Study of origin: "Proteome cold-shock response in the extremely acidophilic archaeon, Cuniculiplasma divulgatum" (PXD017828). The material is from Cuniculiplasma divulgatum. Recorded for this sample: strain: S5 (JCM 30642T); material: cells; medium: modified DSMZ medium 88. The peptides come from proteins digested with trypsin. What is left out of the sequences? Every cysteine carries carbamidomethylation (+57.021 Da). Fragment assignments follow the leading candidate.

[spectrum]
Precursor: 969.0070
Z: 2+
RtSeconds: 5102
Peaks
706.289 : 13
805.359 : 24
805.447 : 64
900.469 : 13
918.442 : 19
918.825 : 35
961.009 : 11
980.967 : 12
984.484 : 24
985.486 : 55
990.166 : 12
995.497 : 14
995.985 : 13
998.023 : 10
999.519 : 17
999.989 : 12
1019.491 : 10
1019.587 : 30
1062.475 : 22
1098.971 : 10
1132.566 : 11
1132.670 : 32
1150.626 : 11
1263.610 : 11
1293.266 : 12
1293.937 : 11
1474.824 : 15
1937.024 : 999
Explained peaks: b_7 706.289; b_8 805.359; y_7 805.447; b_9 918.442; b_10 1019.491; y_9 1019.587; b_11 1132.566; y_10 1132.670; y_14 1474.824; precursor 1937.024
Candidate: SMIMGADVITLPFDVLSK
Confidence: very likely, 90%
Other candidates: nothing close
Chemical formula: C87H145N19O26S2 | Monoisotopic mass: 1936.0050 Da | Explained intensity: 80% | Bonds covered: 6 of 17 | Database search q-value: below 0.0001 | Observed mass: 1935.999 Da